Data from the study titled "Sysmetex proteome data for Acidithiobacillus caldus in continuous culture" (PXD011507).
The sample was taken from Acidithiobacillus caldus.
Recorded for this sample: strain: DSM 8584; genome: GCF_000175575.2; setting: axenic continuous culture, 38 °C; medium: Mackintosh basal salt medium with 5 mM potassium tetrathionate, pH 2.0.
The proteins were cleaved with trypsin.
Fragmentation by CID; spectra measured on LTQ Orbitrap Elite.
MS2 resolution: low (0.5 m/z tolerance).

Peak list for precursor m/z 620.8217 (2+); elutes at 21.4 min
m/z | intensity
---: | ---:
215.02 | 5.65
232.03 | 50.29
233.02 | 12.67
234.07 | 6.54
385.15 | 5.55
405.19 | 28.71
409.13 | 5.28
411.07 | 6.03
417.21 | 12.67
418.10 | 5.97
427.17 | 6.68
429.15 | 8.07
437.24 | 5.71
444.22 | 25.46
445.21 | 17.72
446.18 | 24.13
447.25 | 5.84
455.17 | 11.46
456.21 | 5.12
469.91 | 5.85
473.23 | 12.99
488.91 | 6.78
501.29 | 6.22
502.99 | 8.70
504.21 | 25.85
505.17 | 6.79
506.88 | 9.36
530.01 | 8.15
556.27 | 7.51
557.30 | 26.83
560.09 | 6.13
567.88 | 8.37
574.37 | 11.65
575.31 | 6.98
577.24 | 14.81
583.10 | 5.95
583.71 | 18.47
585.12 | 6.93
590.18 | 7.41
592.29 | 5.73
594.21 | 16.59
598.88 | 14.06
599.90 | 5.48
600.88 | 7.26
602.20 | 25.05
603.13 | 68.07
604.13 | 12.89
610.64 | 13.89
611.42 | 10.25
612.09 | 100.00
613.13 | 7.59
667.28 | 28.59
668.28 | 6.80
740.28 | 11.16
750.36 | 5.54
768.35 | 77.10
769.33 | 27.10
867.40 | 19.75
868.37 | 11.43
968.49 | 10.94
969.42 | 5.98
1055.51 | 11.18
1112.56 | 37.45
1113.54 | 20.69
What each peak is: 232.03 y2 +RG, 417.21 y5 +GGA, 504.21 y6 +S, 667.28 y7 +Y, 768.35 y8 +T, 867.40 y9 +V, 968.49 y10 +T, 1055.51 y11 +S, 1112.56 y12 +G, 473.23 b5, 574.37 b6 +T, 215.02 y2-NH3, 750.36 y8-H2O, 455.17 b5-H2O, 556.27 b6-H2O, 557.30 b6-NH3, 612.09 prec-H2O++, 505.17 y6 isotope, 668.28 y7 isotope, 769.33 y8 isotope, 868.37 y9 isotope, 969.42 y10 isotope, 1113.54 y12 isotope
Matches:
1. KGSTVTYSGGARG (0.99)
Monoisotopic mass: 1239.6208 Da | Error: +6.5 ppm | Taxon: Acidithiobacillus caldus